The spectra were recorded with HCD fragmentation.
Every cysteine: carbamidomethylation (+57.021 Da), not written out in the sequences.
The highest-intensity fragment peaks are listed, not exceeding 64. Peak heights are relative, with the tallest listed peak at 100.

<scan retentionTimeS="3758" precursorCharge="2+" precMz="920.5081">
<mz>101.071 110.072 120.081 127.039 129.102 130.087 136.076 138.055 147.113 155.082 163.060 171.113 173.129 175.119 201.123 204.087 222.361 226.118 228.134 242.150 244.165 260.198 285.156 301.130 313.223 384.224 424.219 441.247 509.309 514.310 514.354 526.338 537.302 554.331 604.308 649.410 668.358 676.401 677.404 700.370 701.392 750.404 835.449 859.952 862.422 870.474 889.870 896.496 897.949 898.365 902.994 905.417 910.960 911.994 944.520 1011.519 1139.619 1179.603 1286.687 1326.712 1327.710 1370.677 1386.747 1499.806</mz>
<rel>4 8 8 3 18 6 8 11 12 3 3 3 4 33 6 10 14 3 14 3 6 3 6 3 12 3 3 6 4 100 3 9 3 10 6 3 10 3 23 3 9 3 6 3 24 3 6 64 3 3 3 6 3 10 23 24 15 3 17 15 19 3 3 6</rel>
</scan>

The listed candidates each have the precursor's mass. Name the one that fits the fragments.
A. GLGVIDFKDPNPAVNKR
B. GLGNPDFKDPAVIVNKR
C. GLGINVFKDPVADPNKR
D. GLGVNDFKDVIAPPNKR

Chosen: C (GLGINVFKDPVADPNKR). A count of matched b and y ions gives 4 for A, 5 for B, 16 for C and 7 for D.

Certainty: firm
Fragment annotation:
ion	m/z
F immonium	120.081
b2	171.113
y1	175.119
b3	228.134
int GIN	285.156
int GINV	384.224
y4	514.310
a6	526.338
b6-NH3	537.302
b6	554.331
y6	700.370
b7	701.392
y13++	750.404
y15++	835.449
y8	896.496
parent-NH3++	911.994
b9	944.520
y9	1011.519
y10	1139.619
y11	1286.687
b13	1326.712
b13 iso1	1327.710
y13	1499.806